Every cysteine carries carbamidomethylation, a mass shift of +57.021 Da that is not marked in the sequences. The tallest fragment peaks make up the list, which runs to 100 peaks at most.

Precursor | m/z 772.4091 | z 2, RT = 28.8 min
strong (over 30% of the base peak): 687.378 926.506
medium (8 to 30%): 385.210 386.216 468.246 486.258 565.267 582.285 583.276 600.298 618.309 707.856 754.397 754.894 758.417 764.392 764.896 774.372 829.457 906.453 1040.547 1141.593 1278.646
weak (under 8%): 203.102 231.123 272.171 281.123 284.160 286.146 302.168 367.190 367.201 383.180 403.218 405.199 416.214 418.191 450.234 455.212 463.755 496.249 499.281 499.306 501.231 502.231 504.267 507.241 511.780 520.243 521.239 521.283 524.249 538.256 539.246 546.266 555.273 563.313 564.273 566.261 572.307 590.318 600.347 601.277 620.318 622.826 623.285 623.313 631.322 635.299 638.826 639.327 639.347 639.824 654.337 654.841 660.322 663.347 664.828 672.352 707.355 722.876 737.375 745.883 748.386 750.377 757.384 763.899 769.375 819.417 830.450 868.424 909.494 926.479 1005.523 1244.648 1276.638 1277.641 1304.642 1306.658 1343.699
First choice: unknown

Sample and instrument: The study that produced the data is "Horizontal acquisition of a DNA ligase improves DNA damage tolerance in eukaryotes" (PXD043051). Sampled organism(s): Adineta vaga. Sample conditions: material: whole animal soluble protein extract. Enzyme: trypsin. MS/MS acquired on timsTOF Pro.